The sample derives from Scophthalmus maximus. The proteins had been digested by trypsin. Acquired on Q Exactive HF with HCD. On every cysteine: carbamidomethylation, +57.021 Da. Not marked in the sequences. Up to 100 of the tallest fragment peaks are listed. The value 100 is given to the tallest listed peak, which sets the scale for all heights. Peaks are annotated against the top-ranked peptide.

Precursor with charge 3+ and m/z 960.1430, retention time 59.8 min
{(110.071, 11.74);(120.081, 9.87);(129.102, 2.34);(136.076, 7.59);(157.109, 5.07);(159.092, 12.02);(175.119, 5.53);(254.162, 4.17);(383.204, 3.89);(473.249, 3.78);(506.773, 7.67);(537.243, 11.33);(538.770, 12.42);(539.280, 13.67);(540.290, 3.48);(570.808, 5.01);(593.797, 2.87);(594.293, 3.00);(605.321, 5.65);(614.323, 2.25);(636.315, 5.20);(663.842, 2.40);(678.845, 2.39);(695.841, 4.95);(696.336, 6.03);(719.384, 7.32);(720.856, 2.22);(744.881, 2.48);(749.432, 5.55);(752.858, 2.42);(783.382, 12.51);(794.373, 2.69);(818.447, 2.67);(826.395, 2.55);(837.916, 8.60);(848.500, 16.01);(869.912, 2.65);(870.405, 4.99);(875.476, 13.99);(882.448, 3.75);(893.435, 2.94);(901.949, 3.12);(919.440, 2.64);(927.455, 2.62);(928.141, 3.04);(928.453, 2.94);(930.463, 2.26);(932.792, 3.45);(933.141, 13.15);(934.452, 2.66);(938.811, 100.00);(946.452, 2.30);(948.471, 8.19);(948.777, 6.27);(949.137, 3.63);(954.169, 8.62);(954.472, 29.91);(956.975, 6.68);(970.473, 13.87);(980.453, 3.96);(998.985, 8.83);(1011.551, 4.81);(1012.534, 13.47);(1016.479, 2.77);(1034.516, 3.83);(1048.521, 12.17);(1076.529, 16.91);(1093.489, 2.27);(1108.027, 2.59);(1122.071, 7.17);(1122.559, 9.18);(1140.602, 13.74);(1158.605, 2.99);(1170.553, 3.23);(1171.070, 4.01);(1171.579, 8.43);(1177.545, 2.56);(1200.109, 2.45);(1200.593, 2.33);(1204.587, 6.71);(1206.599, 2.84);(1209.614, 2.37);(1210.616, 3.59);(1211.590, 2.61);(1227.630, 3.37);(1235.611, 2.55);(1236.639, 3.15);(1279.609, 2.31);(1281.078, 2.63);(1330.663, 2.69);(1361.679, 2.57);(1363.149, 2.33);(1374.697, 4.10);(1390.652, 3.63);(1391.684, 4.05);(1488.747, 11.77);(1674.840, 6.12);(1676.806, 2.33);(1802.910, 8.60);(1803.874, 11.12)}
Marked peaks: y1 175.119; y5 537.243; y6 636.315; y7 783.382; y8 882.448; y10 1076.529; y10 2+ 538.770; y11 1204.587; y12 1390.652; y12 2+ 695.841; y13 2+ 752.858; y14 2+ 826.395; y15 2+ 869.912; y20 2+ 1170.553; y24 2+ 1361.679; b2 254.162; b3 383.204; b7 749.432; b8 848.500; b9 1011.551; b10 1140.602; b10 2+ 570.808; b11 1227.630; b11 2+ 614.323; b12 1374.697; b13 1488.747; b13 2+ 744.881; b14 1674.840; b14 2+ 837.916; b15 1802.910; b15 2+ 901.949; b16 2+ 970.473; b17 2+ 998.985; b18 2+ 1048.521; b19 2+ 1122.071; b20 2+ 1171.579; b21 2+ 1200.109; b22 2+ 1235.611; y1-H2O 157.109; y5-CH4SO 473.249; y7-CH4SO 719.384; y8-CH4SO 818.447; y9-CH4SO 875.476; y10-CH4SO 1012.534; y10-CH4SO 2+ 506.773; y11-H2O 2+ 593.797; y11-NH3 2+ 594.293; y12-CH4SO 2+ 663.842; y13-CH4SO 2+ 720.856; y21-NH3 2+ 1211.590; b11-H2O 1209.614; b11-NH3 1210.616; b11-H2O 2+ 605.321; b12-H2O 2+ 678.845; b15-NH3 2+ 893.435; p-CH4SO 3+ 938.811; p-NH3 3+ 954.472; imm. H 110.071; imm. F 120.081; imm. Y 136.076; imm. W 159.092; y12 2+ iso1 696.336
Proposed peptide: RPEGVPLVYESFNWQHGVFVGASM(+15.99)R 99%
Precursor error: +1.8 ppm | Explained intensity: 76% | Observed mass: 2877.407 Da